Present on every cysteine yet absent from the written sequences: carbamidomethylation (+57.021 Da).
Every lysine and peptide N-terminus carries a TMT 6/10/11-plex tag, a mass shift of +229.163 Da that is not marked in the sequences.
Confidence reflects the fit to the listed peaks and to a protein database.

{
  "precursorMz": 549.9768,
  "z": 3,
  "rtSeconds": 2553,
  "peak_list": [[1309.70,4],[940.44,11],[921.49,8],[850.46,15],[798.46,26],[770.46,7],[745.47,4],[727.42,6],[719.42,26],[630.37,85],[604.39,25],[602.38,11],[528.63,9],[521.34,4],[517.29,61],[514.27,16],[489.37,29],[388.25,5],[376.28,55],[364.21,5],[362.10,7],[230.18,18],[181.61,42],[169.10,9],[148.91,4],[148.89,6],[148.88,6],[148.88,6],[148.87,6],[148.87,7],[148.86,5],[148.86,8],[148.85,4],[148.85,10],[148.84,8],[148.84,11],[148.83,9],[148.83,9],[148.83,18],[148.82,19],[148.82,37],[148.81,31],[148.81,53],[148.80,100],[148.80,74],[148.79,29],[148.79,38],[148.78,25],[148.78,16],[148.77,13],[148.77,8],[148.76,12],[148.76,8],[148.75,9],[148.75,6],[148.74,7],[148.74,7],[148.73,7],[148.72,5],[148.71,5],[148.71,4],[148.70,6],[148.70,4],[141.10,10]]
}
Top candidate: SAELPAMDDLK, 99%
Modifications: only the fixed ones
Elemental formula: C66[13C]8H124N14[15N]2O23S
Theoretical neutral mass: 1646.8955 Da
Intensity explained: 32%
Bond coverage: 9 of 10
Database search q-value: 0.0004
From protein: Universal stress protein F (uspF, P0A4P7)
Residues: 55-65
Protein's organism: Escherichia coli
Residues whose order the peaks leave open: S1-A2
Annotated peaks: 376.28 y1 | 388.25 b2 | 489.37 y2 | 517.29 b3 | 602.38 a4 | 604.39 y3 | 630.37 b4 | 719.42 y4 | 727.42 b5 | 770.46 a6 | 798.46 b6 | 850.46 y5 | 921.49 y6

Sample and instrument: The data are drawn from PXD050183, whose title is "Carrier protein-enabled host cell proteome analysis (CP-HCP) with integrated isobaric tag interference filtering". This one is from Escherichia coli. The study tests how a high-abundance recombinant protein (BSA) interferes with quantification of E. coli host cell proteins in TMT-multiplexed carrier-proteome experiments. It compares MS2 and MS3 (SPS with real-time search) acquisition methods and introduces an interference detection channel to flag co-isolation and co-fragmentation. Proteolysis was carried out with trypsin. Data were collected with HCD fragmentation on Orbitrap Fusion.